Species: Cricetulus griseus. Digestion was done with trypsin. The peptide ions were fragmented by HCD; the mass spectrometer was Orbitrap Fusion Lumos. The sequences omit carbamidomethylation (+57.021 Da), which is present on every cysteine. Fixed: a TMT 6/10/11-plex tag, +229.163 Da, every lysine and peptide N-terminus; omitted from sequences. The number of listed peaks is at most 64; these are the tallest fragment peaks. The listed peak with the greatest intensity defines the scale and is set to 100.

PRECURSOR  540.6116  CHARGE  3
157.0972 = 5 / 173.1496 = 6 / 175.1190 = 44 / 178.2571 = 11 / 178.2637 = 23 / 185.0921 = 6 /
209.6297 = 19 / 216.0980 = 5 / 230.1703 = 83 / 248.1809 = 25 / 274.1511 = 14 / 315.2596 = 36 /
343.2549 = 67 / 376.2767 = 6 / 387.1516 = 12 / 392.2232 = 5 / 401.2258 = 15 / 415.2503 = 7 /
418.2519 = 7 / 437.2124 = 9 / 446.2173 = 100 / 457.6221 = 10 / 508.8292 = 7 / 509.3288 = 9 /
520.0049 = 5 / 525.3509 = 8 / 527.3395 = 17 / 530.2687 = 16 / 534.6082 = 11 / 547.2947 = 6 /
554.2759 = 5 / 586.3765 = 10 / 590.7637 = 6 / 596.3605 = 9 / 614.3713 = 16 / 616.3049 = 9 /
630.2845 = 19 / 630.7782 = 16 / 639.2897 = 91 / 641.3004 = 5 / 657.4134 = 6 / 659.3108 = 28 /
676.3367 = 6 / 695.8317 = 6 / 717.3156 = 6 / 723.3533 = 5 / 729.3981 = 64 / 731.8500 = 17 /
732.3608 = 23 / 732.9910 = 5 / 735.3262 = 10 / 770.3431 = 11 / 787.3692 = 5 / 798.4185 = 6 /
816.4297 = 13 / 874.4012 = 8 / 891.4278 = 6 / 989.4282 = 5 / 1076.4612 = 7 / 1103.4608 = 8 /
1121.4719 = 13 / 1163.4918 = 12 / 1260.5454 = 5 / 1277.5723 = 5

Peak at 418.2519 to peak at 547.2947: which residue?
Observed 129.0428, residue mass 129.0426, matched to glutamate (E).

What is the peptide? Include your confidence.
  LPSSDSQEESRR | 99%

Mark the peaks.
157.0972 internal-PS-CO, 175.1190 y1, 185.0921 internal-PS, 209.6297 y3++, 216.0980 internal-SQ, 230.1703 whole tag, 274.1511 y4++, 315.2596 a1, 343.2549 b1, 387.1516 internal-QEE, 401.2258 y3-NH3, 418.2519 y3, 437.2124 y7-H2O++, 446.2173 y7++, 509.3288 b3-H2O, 527.3395 b3, 530.2687 y4-NH3, 534.6082 parent-H2O+++, 547.2947 y4, 586.3765 a4, 590.7637 y10++, 596.3605 b4-H2O, 614.3713 b4, 630.2845 y11-H2O++, 630.7782 y11-NH3++, 639.2897 y11++, 659.3108 y5-NH3, 676.3367 y5, 723.3533 b11++, 729.3981 b5, 787.3692 y6-NH3, 798.4185 b6-H2O, 816.4297 b6, 874.4012 y7-NH3, 891.4278 y7, 989.4282 y8-NH3, 1076.4612 y9-NH3, 1163.4918 y10-NH3, 1260.5454 y11-NH3, 1277.5723 y11

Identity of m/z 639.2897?
m/z 639.2897 represents y11++, namely the last 11 residues (PSSDSQEESRR), charge 2+.